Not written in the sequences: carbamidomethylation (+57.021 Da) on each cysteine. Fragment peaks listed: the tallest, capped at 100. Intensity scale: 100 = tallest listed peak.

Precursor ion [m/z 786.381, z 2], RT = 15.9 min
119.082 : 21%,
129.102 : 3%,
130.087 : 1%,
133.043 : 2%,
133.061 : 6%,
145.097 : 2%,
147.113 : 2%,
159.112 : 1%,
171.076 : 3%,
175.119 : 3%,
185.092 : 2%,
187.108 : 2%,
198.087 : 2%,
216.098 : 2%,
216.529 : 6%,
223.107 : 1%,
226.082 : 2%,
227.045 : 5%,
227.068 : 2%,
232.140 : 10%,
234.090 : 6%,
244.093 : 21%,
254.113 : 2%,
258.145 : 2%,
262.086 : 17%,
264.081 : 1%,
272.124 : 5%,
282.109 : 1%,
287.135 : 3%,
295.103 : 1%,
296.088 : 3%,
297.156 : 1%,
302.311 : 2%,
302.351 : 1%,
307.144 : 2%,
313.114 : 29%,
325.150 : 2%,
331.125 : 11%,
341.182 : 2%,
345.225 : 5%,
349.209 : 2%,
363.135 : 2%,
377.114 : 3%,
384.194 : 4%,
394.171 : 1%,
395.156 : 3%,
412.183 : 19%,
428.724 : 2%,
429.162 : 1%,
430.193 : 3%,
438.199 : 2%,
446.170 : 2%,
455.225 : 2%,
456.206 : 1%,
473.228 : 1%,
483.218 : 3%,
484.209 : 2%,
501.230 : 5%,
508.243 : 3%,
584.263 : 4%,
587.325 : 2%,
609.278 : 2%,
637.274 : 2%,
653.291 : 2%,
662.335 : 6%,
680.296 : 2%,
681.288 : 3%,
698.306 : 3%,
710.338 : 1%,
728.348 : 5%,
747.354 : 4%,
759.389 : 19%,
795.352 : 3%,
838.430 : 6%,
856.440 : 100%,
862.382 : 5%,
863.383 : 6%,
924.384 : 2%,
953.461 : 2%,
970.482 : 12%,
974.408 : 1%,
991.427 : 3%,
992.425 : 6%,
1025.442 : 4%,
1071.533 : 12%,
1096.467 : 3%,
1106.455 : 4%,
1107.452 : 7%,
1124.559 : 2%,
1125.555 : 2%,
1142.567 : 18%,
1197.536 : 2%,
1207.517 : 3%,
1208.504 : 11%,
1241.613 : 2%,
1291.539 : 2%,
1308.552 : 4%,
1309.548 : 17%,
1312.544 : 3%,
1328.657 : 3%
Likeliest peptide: DQSVATNPPPSETTK
Match probability: 0.99
Modified residues: none; Chemical formula: C65H106N18O27; Calculated mass: 1570.7475 Da; Intensity explained: 56%; Backbone bonds with an ion: 10 of 14; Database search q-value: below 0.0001; Measured neutral mass: 1570.747 Da; Residues whose order the peaks leave open: D1-Q2, P10-E12
What each peak is: 147.113 (y1); 349.209 (y3); 662.335 (y6); 759.389 (y7); 856.440 (y8); 428.724 (y8++); 970.482 (y9); 1071.533 (y10); 1142.567 (y11); 1328.657 (y13); 244.093 (b2); 331.125 (b3); 430.193 (b4); 501.230 (b5); 129.102 (y1-H2O); 130.087 (y1-NH3); 838.430 (y8-H2O); 953.461 (y9-NH3); 1124.559 (y11-H2O); 226.082 (b2-H2O); 227.068 (b2-NH3); 313.114 (b3-H2O); 412.183 (b4-H2O); 483.218 (b5-H2O); 484.209 (b5-NH3); 584.263 (b6-H2O); 698.306 (b7-H2O); 216.098 (a2); 159.112 (internal SV-CO); 185.092 (internal PS); 187.108 (internal SV); 258.145 (internal SVA); 287.135 (internal ATN); 508.243 (internal PPPSE); 1125.555 (y11-H2O iso1)
Probable second peptide in the scan: TCDTATEGTCAVCK [z=2] - 262.086 (b2); 307.144 (y2); 377.114 (b3); 795.352 (y7); 1025.442 (y9); 1312.544 (y12)

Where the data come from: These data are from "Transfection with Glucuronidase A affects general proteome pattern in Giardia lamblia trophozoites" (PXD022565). Biological source: Giardia duodenalis assemblage B. The sample: strain: WBC6; material: trophozoites; genotype: wild type (untransfected); medium: modified TYI-S-33. Digest: trypsin. Setup: Q Exactive HF, HCD.